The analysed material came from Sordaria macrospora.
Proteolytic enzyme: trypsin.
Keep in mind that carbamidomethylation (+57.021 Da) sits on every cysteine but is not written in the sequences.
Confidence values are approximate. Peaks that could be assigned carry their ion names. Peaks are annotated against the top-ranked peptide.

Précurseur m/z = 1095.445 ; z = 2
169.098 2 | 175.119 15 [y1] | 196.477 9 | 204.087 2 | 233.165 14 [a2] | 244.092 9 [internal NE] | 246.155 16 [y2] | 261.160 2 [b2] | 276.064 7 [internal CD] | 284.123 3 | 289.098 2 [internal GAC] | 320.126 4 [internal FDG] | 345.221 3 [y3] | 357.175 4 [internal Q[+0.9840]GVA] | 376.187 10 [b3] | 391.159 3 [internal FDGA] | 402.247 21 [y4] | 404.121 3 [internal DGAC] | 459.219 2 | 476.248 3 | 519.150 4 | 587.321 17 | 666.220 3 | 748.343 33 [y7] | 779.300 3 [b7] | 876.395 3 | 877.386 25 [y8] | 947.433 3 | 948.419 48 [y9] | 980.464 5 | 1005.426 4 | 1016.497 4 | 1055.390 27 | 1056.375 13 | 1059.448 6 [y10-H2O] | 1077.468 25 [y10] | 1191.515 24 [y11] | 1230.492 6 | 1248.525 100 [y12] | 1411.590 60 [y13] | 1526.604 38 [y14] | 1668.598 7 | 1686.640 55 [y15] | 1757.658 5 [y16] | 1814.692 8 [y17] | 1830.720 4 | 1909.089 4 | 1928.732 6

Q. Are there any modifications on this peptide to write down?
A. Yes. Modification(s): deamidation on Q16.

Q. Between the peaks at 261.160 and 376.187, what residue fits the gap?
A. Spacing 115.027 -> aspartate (D), residue mass 115.027.

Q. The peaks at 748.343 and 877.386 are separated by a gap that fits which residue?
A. With a residue mass of 129.043, glutamate (E) matches the gap of 129.043.

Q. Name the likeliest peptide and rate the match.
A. LFDGACDYGNEAECGQ[+0.9840]GVAR (probable)

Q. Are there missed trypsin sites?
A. The peptide contains none.

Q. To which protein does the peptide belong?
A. NADP-dependent oxidoreductase domain-containing protein (SMACR_04649, A0A8S8ZGR5), residues 153 to 172.

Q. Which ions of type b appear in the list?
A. b2, b3 and b7.